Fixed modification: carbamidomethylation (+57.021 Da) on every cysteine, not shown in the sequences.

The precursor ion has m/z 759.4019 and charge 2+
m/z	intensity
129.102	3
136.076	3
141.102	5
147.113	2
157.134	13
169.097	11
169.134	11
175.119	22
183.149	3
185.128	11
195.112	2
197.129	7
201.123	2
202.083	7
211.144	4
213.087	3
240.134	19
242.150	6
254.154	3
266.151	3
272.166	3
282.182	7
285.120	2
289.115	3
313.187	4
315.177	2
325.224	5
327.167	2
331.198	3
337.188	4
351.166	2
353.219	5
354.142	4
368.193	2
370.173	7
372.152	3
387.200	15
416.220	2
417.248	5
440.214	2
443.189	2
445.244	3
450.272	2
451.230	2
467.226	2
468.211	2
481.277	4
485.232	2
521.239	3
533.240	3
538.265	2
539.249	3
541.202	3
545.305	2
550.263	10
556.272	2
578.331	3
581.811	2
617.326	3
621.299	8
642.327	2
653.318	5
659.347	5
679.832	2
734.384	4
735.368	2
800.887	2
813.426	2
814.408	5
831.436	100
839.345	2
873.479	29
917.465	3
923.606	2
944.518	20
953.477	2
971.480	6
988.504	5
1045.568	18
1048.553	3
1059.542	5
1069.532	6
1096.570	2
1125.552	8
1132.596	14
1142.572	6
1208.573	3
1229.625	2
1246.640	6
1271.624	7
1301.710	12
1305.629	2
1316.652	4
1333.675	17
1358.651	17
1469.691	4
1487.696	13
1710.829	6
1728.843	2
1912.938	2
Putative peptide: ALSNSTLPLAYPDR
Probability correct: 99%
Modifications: none | Molecular formula: C67H108N18O22 | Matched intensity: 50% | Backbone bonds with an ion: 11 of 13 | Neutral mass: 1516.789 Da | Order not fixed by the main ion series: A1-L2, P12-D13
Fragment assignments:
136.076 → immonium Y
157.134 → a2
175.119 → y1
183.149 → internal LP-28
185.128 → b2
201.123 → internal LS
202.083 → internal SN
211.144 → internal LP
213.087 → internal PD
282.182 → internal PLA
289.115 → internal SNS
368.193 → b4-18
370.173 → y3-17
387.200 → y3
416.220 → y7(2+)
445.244 → internal PLAY
533.240 → y4-17
550.263 → y4
556.272 → b6-18
621.299 → y5
734.384 → y6
813.426 → y7-18
814.408 → y7-17
831.436 → y7
944.518 → y8
1045.568 → y9
1132.596 → y10
1229.625 → y11-17
1246.640 → y11
1316.652 → y12-17
1333.675 → y12

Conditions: Spermatostyles microdissected from seminal vesicles, sperm removed, solubilised in Laemmli buffer, separated by SDS-PAGE into 4 slices, in-gel trypsin digestion; nanoLC C18 90 min gradient on Orbitrap Fusion Lumos, data-dependent top-20 CID MS/MS. Sample details: organism: Cuerna striata; material: spermatostyles (pooled from several males); extract: SDS-PAGE gel slice, in-gel tryptic digest; fraction: gel slice 3. The digesting enzyme was trypsin. The mass spectrometer used for acquisition was Orbitrap Fusion Lumos.